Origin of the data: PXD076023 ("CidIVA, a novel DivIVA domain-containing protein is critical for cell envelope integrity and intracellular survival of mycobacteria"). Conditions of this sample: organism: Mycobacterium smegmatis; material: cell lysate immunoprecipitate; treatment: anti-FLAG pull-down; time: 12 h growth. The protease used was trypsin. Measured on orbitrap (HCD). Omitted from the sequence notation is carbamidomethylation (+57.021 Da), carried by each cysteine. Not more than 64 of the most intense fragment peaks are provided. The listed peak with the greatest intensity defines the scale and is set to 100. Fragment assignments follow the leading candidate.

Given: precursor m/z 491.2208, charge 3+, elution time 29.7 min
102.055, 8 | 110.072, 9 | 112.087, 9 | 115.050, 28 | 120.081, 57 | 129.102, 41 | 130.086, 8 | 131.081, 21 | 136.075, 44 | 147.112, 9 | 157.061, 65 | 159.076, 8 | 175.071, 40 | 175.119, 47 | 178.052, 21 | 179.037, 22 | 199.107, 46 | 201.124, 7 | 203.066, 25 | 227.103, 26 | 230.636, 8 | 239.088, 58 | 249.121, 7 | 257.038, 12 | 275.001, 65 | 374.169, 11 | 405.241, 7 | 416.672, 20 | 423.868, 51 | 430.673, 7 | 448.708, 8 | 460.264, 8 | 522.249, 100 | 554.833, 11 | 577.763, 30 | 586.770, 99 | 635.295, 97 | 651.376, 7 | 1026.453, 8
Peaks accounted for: 102.055 = imm E, 112.087 = imm R-NH3, 120.081 = imm F, 136.075 = imm Y, 175.071 = a2, 175.119 = y1, 199.107 = int. PE-CO, 203.066 = b2, 227.103 = int. PE, 230.636 = y3(2+), 374.169 = int. PEF, 423.868 = y10(3+), 460.264 = y3, 522.249 = y8(2+), 577.763 = y9-H2O(2+), 586.770 = y9(2+), 635.295 = y10(2+), 1026.453 = y8-NH3
Assignment: SDPEFAYSDRER (confidence 0.99)
Modified residues: none
Elemental formula: C62H90N18O24
Error: +2.1 ppm
Matched intensity: 62%
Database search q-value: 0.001
Precursor neutral mass: 1470.641 Da